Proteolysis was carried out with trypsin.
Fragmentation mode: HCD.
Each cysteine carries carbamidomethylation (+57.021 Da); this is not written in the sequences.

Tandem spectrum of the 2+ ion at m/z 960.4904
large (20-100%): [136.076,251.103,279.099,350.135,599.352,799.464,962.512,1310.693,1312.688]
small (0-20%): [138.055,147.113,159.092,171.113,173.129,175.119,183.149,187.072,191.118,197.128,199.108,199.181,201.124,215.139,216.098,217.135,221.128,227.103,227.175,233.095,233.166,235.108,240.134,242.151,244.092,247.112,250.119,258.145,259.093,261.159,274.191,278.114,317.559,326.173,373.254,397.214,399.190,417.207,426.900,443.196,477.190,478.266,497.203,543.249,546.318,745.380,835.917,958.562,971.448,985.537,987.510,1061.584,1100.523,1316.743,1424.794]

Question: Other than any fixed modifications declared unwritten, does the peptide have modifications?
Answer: No modification to report.

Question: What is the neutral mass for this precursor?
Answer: (m/z − 1.00728) × 2 = 1918.966 Da.

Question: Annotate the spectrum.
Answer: 175.119: y1 | 274.191: y2 | 373.254: y3 | 599.352: y5 | 799.464: y7 | 985.537: y9 | 1310.693: y12 | 279.099: b2 | 350.135: b3 | 497.203: b4 | 251.103: a2 | 173.129: int(SI-CO) | 187.072: int(DA) | 199.108: int(PE-CO) | 201.124: int(SI) | 227.103: int(PE) | 233.166: int(FL-CO) | 235.108: int(YA) | 261.159: int(FL) | 326.173: int(PID) | 136.076: Y immonium

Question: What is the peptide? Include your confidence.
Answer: {"DYAFLPIDADSIPEVVR": "99%"}

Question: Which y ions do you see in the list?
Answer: y1, y2, y3, y5, y7, y9 and y12.

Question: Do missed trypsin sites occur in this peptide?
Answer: The peptide contains none.

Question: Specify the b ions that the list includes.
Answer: b2, b3 and b4.

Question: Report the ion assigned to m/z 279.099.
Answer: The signal at m/z 279.099 is annotated b2: the first 2 residues (DY), charge 1+.